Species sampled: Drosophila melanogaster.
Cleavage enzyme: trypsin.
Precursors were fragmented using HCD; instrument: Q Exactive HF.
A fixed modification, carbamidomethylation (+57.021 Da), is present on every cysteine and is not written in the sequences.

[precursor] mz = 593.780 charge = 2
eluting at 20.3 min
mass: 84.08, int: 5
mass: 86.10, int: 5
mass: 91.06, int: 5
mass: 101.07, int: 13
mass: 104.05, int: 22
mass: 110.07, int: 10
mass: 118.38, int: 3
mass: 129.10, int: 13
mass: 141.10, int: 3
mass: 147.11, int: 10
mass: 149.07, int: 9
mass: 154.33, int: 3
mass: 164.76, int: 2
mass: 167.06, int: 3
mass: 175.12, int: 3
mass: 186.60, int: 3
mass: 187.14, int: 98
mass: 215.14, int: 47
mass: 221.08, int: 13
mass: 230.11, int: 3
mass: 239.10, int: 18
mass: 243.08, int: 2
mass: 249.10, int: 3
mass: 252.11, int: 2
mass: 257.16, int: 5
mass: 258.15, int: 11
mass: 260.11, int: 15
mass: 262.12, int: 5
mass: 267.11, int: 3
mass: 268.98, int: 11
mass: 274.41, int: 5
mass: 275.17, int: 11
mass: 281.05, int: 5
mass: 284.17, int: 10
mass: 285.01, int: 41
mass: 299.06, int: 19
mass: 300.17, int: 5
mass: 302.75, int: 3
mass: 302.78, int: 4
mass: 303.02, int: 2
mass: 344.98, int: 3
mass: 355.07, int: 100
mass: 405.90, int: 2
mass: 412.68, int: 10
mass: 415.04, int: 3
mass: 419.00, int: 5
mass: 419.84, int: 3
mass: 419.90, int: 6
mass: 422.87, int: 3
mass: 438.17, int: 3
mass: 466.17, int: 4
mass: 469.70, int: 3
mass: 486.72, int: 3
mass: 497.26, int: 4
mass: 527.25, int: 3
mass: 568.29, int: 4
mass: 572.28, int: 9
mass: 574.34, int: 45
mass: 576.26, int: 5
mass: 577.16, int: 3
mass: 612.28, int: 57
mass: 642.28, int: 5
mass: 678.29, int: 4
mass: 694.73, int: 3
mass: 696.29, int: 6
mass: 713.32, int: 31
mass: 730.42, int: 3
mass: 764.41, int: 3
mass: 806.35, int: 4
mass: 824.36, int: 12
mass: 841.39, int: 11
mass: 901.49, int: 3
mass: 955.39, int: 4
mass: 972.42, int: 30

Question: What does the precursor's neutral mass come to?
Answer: 1185.545 Da, the result of (m/z minus 1.00728) times 2.

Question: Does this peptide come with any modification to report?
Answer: None to report.

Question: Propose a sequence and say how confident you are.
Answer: TLMQADENHK [high, 99%]

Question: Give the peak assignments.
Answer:
- a2, 187.14
- b2, 215.14
- y6, 713.32
- y8, 972.42
- immonium M, 104.05
- y1-H2O, 129.10
- immonium Q, 101.07
- y7-NH3, 824.36
- y7, 841.39
- y7-NH3(2+), 412.68
- y1, 147.11
- immonium H, 110.07
- y2, 284.17
- y6-NH3, 696.29
- y5, 642.28
- immonium K-NH3, 84.08
- immonium L/I, 86.10
- y8-NH3, 955.39
- y8(2+), 486.72
- y4, 527.25

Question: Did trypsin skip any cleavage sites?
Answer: No missed sites.